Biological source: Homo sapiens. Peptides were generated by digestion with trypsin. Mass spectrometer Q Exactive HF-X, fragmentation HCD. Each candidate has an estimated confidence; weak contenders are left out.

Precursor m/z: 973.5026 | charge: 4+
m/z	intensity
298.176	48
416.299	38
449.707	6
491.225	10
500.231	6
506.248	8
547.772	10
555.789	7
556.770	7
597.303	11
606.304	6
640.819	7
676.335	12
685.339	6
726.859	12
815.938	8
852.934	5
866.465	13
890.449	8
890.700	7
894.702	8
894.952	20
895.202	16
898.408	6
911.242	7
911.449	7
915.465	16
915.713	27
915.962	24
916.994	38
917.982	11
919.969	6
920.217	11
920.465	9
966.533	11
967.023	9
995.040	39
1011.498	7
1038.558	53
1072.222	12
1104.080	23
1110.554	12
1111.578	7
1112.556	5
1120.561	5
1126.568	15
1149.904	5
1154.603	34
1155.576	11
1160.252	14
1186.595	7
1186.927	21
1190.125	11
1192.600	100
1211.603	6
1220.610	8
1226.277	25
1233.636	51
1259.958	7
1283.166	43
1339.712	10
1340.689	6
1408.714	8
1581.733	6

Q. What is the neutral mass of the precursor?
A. It is 3889.981 Da, since (m/z − 1.00728) × 4 gives that value.

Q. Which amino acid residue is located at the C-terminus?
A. It is lysine (K).

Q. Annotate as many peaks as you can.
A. 416.299 y3 +LRK | 815.938 y14(2+) | 866.465 y15(2+) +T | 916.994 y16(2+) +T | 966.533 y17(2+) +V | 995.040 y18(2+) +G | 1038.558 y19(2+) +S | 1104.080 y20(2+) +M | 1154.603 y21(2+) +T | 1190.125 y22(2+) +A | 1233.636 y23(2+) +S | 1283.166 y24(2+) +V | 1339.712 y25(2+) +L | 1072.222 y30(3+) | 1126.568 y31(3+) +Y | 1160.252 y32(3+) +T | 1192.600 y33(3+) +P | 1226.277 y34(3+) +T | 919.969 y34(4+) | 1259.958 y35(3+) +T | 298.176 b3-18 | 1408.714 b13-17 | 920.217 y34(4+) iso1 | 920.465 y34(4+) iso2

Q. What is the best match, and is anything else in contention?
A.
1) LTTPTYGDLNHLVSATMSGVTTCLRFPGQLNADLRK (99%)